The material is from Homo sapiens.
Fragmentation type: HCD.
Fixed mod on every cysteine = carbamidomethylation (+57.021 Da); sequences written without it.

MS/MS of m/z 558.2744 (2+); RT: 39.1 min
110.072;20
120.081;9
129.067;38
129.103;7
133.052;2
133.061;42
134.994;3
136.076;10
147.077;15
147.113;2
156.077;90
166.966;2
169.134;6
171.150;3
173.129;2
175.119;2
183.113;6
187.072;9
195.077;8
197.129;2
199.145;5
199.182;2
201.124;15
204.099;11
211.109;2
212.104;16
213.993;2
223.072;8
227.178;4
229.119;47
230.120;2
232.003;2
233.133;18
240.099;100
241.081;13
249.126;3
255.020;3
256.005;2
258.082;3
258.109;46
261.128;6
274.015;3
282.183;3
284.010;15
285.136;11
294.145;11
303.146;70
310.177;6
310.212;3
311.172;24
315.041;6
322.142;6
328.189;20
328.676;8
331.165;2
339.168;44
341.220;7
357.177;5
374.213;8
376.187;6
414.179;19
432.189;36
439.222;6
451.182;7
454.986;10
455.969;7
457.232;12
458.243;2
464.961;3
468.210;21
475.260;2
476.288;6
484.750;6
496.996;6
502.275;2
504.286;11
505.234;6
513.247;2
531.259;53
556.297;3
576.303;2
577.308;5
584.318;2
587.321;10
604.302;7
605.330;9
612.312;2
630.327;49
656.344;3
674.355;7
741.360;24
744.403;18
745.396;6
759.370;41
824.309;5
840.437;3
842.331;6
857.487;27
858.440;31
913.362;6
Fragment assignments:
156.08: y1
303.15: y2
432.19: y3
531.26: y4
630.33: y5
759.37: y6
858.44: y7
258.11: b2
357.18: b3
285.14: y2-H2O
414.18: y3-H2O
513.25: y4-H2O
612.31: y5-H2O
741.36: y6-H2O
484.75: y8-H2O²⁺
240.10: b2-H2O
241.08: b2-NH3
339.17: b3-H2O
468.21: b4-H2O
171.15: internal VV-CO
199.15: internal VV
201.12: internal VE-CO
211.11: internal VE-H2O
229.12: internal VE
310.18: internal VEV-H2O
328.19: internal VEV
376.19: internal VEF
457.23: internal EVVE
475.26: internal VVEF
110.07: H immonium
120.08: F immonium
Proposed sequence: EQVEVVEFH
Certainty: 99%
Modified residues: none | Chemical formula: C50H74N12O17 | Calculated monoisotopic mass: 1114.5295 Da | Precursor mass error: +4.3 ppm | Explained intensity: 61% | Bonds covered: 7 of 8 | Protein's organism: Homo sapiens | Residues whose order the peaks leave open: E1-Q2